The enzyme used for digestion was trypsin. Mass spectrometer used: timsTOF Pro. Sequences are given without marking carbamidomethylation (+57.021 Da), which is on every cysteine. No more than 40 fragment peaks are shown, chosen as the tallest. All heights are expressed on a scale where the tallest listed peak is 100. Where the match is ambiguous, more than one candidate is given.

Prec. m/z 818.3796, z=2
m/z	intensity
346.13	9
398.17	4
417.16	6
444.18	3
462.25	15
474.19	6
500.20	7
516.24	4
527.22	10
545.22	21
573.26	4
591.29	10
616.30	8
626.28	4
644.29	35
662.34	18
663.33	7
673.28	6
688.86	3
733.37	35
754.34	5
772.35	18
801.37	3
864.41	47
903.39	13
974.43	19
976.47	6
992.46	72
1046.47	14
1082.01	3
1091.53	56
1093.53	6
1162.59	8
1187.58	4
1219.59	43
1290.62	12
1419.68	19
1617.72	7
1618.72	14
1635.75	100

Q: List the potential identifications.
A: TDEAGAVQMAAEWTR
Probability: 99%

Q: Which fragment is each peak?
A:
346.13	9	b3
398.17	4	?
417.16	6	b4
444.18	3	?
462.25	15	y3
474.19	6	b5
500.20	7	?
516.24	4	?
527.22	10	?
545.22	21	b6
573.26	4	?
591.29	10	y4
616.30	8	a7
626.28	4	b7-H2O
644.29	35	b7
662.34	18	?
663.33	7	?
673.28	6	?
688.86	3	?
733.37	35	y6
754.34	5	b8-H2O
772.35	18	b8
801.37	3	?
864.41	47	y7
903.39	13	b9
974.43	19	b10
976.47	6	?
992.46	72	y8
1046.47	14	?
1082.01	3	?
1091.53	56	y9
1093.53	6	?
1162.59	8	?
1187.58	4	?
1219.59	43	y11
1290.62	12	y12
1419.68	19	y13
1617.72	7	?
1618.72	14	?
1635.75	100	precursor

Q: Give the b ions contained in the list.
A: b3, b4, b5, b6, b7, b8, b9 and b10.

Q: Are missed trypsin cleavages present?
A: Count: 0.

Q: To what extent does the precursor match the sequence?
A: The computed m/z is 818.3752; the error is therefore +5.4 ppm.

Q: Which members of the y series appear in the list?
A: y3, y4, y6, y7, y8, y9, y11, y12 and y13.